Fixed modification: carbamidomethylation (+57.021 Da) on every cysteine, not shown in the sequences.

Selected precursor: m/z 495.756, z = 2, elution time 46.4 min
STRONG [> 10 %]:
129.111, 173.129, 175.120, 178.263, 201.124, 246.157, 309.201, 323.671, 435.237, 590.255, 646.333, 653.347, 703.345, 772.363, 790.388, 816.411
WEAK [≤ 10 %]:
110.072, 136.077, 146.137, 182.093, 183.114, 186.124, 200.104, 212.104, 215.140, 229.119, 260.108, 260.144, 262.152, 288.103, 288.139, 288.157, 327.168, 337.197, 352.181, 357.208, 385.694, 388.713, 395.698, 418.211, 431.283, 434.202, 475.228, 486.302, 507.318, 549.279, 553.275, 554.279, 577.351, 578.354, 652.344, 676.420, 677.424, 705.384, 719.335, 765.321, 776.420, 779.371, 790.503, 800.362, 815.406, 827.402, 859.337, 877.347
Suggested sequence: SISGPNPYR
Reliability: very strong
Also possible: none
Mods: none | Elemental formula: C43H67N13O14 | Theoretical neutral mass: 989.4930 Da | Bond coverage: 6 of 8 | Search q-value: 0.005 | Termini: one end was not made by the enzyme | Stretches of unproven order: S1-I2, P7-Y8
Fragment matches:
- 175.120: y1
- 435.237: y3
- 549.279: y4
- 646.333: y5
- 323.671: y5(2+)
- 352.181: y6(2+)
- 790.388: y7
- 395.698: y7(2+)
- 201.124: b2
- 288.157: b3
- 418.211: y3-NH3
- 183.114: b2-H2O
- 327.168: b4-H2O
- 173.129: a2
- 212.104: internal PN
- 136.077: immonium Y

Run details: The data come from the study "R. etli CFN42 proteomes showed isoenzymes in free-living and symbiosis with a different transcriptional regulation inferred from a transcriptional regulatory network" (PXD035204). Sample organism: Rhizobium etli CFN 42. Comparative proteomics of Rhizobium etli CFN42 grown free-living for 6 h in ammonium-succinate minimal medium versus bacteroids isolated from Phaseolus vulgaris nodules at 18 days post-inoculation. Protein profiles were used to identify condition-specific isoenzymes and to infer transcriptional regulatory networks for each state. Recorded for this sample: strain: CFN42; material: bacteroids from root nodules; setting: symbiosis with Phaseolus vulgaris; time: 18 days post-inoculation. The peptides come from proteins digested with trypsin. Mass spectrometer: LTQ. Fragmentation method: HCD.